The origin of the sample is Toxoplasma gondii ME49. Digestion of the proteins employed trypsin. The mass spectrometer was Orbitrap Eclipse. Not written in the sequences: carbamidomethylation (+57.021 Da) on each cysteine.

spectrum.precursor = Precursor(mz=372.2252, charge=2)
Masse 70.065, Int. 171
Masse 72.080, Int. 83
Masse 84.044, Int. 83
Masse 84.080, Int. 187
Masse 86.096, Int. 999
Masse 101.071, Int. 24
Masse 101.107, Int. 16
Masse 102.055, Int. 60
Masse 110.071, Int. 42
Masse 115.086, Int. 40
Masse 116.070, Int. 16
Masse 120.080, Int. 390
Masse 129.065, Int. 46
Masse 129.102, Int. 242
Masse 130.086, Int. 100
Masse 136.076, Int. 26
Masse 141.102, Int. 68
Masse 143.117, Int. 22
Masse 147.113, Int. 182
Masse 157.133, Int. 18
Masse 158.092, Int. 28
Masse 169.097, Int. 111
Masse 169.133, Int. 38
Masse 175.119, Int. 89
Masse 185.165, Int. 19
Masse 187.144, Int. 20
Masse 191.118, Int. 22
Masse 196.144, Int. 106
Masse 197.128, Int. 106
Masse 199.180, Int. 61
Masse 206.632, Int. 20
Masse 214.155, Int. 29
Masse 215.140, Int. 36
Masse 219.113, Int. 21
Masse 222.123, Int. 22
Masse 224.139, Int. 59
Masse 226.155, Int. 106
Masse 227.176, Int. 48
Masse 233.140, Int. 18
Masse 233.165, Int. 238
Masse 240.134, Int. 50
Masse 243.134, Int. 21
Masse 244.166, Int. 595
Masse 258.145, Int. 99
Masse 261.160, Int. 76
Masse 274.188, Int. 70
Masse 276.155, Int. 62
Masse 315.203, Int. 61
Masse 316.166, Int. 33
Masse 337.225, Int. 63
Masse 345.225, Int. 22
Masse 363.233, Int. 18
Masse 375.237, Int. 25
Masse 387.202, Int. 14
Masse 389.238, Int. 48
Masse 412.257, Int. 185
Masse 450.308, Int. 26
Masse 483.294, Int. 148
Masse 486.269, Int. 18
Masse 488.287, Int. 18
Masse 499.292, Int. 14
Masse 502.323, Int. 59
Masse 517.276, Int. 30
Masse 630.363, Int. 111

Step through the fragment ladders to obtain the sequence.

The precursor is at m/z 372.2252, its charge is 2+, and its neutral mass is 742.436 Da.

y series, read from the C-terminus, starting from water plus a proton (19.018):
y1 147.113: +128.095 = K
y2 244.166: +97.053 = P
y3 315.203: +71.037 = A
y4 412.257: +97.054 = P
y5 483.294: +71.037 = A
y6 630.363: +147.069 = F
Delta mass, final y ion to intact peptide (MH+): 113.08 = L/I

This spectrum was matched to LFAPAPK, which has a computed mass of 742.438 Da. Telling L from I takes more than these masses.

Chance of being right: 0.99
Interpreted peaks: immonium P at 70.065; immonium K-NH3 at 84.080; immonium L/I at 86.096; immonium K at 101.107; immonium F at 120.080; y1-H2O at 129.102; y1-NH3 at 130.086; internal AP-CO at 141.102; y1 at 147.113; internal AP at 169.097; internal FA-CO at 191.118; y4^2+ at 206.632; internal FA at 219.113; y2-H2O at 226.155; a2 at 233.165; internal APA at 240.134; y2 at 244.166; b2 at 261.160; y3 at 315.203; internal FAP at 316.166; internal FAPA at 387.202; y4 at 412.257; y5 at 483.294; y6 at 630.363